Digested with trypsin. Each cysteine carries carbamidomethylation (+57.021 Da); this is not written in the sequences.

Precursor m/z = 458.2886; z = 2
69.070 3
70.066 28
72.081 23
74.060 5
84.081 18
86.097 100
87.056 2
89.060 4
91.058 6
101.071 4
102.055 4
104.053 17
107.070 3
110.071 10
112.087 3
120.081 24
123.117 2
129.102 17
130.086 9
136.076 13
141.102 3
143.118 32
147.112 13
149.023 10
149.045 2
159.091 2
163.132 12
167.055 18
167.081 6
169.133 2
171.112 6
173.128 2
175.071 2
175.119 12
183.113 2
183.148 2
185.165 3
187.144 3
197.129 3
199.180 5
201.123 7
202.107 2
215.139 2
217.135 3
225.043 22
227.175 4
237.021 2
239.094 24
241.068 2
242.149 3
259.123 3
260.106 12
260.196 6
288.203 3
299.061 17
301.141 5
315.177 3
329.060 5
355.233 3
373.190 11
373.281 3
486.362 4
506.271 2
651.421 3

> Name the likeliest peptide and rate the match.
#1 GLMQLLLK (almost certain)

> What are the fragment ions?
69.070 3 unknown
70.066 28 unknown
72.081 23 unknown
74.060 5 unknown
84.081 18 immonium K-NH3
86.097 100 immonium L/I
87.056 2 unknown
89.060 4 unknown
91.058 6 unknown
101.071 4 immonium Q
102.055 4 unknown
104.053 17 immonium M
107.070 3 unknown
110.071 10 unknown
112.087 3 unknown
120.081 24 unknown
123.117 2 unknown
129.102 17 y1-H2O
130.086 9 y1-NH3
136.076 13 unknown
141.102 3 unknown
143.118 32 a2
147.112 13 y1
149.023 10 unknown
149.045 2 unknown
159.091 2 unknown
163.132 12 unknown
167.055 18 unknown
167.081 6 unknown
169.133 2 unknown
171.112 6 b2
173.128 2 unknown
175.071 2 unknown
175.119 12 unknown
183.113 2 unknown
183.148 2 unknown
185.165 3 unknown
187.144 3 unknown
197.129 3 unknown
199.180 5 unknown
201.123 7 unknown
202.107 2 unknown
215.139 2 unknown
217.135 3 unknown
225.043 22 unknown
227.175 4 unknown
237.021 2 unknown
239.094 24 unknown
241.068 2 unknown
242.149 3 unknown
259.123 3 unknown
260.106 12 unknown
260.196 6 y2
288.203 3 unknown
299.061 17 unknown
301.141 5 unknown
315.177 3 unknown
329.060 5 unknown
355.233 3 int QLL
373.190 11 int LMQ
373.281 3 y3
486.362 4 y4
506.271 2 unknown
651.421 3 unknown

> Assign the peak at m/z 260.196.
That peak, m/z 260.196, is y2: the last 2 residues (LK), charge 1+.